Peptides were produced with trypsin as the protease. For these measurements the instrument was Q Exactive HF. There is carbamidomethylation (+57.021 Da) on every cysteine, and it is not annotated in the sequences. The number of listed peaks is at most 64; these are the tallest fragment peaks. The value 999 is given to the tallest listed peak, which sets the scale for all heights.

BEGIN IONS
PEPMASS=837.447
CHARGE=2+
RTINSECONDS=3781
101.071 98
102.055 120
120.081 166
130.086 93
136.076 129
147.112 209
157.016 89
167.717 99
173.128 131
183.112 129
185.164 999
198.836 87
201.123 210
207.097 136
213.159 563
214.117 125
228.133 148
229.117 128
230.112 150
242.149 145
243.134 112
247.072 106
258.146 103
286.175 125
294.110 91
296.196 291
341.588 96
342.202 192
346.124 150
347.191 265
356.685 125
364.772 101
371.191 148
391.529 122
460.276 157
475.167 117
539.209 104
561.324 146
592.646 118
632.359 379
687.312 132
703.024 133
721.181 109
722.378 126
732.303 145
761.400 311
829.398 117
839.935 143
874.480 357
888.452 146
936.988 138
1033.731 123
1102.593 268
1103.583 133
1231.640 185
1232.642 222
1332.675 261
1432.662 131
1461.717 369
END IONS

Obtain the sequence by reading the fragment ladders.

Given a precursor m/z of 837.447 and a charge of 2+, the neutral mass equals 1672.879 Da.

From a start of water plus a proton (19.018), the y ions read from the C-terminal end:
y1 147.112: +128.094 = K
y3 347.191: +200.079 = possibly A + E
y4 460.276: +113.085 = L/I
y5 561.324: +101.048 = T
y6 632.359: +71.035 = A
y7 761.400: +129.041 = E
y8 874.480: +113.080 = L/I
y10 1102.593: +228.113 = possibly D + L/I, or E + V, or M + P
y11 1231.640: +129.047 = E
y12 1332.675: +101.035 = T
y13 1461.717: +129.042 = E
The last y ion falls 212.17 short of MH+, which corresponds to possibly L/I + V

The b ions, taken from the N-terminus, build up from a proton (1.007):
b2 213.159: +212.152 = possibly L/I + V
b3 342.202: +129.043 = E
b ion 687.312: +345.110 = an unread stretch

The complement of y 1102.593 lies 115.01 from b 687.312: D
The complement of y 874.480 lies 113.10 from b 687.312: L/I

These singly charged ions give only part of the sequence: <212.152>ETEDLLEATL<200.079>K. Any L could be I.

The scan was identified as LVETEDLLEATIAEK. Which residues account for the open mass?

The gap of 212.152 is LV, calculated 212.152.
The gap of 200.079 is AE, calculated 200.080.
Total: 1672.877 Da calculated, 1672.879 Da from the precursor.

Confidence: very strong, 99%
Explained peaks: imm E at 102.055, y1-NH3 at 130.086, y1 at 147.112, a2 at 185.164, int VE-CO at 201.123, b2 at 213.159, int VE at 229.117, int LE at 243.134, y2-H2O at 258.146, int ATI at 286.175, b3 at 342.202, int TED at 346.124, y3 at 347.191, y4 at 460.276, int ETED at 475.167, y5 at 561.324, y6 at 632.359, b6 at 687.312, y7 at 761.400, y8 at 874.480, y10 at 1102.593, y11 at 1231.640, y11 M+1 at 1232.642, y12 at 1332.675, y13 at 1461.717